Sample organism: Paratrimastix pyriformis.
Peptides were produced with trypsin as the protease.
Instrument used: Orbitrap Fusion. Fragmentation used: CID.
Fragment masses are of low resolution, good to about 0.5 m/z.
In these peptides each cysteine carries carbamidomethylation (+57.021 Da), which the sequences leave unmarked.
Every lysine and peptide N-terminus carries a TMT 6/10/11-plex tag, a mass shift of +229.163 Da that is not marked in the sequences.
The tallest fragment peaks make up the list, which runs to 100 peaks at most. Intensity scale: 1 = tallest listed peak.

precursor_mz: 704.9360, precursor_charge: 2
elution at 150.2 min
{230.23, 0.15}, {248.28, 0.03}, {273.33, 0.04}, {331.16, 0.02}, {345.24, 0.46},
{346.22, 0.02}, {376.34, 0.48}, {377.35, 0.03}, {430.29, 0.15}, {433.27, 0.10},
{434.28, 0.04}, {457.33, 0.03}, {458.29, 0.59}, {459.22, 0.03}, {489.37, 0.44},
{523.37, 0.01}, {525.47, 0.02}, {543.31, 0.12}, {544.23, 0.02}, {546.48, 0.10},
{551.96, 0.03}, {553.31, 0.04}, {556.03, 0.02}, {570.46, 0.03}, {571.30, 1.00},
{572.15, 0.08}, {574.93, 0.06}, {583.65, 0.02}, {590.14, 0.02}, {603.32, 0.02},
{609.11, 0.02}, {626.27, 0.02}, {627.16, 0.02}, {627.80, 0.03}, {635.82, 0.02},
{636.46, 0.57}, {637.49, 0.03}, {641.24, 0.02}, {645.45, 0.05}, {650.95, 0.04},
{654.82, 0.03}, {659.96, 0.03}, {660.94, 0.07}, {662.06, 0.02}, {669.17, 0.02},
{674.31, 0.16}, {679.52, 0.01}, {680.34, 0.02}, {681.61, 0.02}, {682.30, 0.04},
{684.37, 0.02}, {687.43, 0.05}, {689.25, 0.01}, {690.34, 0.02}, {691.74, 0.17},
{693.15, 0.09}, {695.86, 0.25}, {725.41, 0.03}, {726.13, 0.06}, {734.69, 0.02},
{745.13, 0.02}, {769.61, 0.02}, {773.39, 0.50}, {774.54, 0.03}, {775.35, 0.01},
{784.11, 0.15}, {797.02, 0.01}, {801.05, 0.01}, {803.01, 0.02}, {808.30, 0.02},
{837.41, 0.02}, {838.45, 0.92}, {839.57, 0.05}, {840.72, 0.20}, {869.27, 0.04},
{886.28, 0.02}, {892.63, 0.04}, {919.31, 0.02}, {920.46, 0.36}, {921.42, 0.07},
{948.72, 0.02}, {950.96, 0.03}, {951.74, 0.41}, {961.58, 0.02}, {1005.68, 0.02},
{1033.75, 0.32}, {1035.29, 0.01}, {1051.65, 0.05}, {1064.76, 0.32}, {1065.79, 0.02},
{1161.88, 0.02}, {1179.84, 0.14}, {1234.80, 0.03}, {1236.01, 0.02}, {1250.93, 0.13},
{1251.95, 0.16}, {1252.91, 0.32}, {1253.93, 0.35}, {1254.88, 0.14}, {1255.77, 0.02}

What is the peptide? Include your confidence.
DLIMAFLK (confidence 0.98)

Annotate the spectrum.
mz,ion
345.24,b1
376.34,y1
377.35,y1 iso1
430.29,a2
458.29,b2
459.22,b2 iso1
489.37,y2
543.31,a3
553.31,b3-H2O
571.30,b3
572.15,b3 iso1
636.46,y3
637.49,y3 iso1
695.86,precursor-H2O++
773.39,b5
774.54,b5 iso1
838.45,y5
839.57,y5 iso1
892.63,a6
920.46,b6
921.42,b6 iso1
951.74,y6
1033.75,b7
1064.76,y7
1065.79,y7 iso1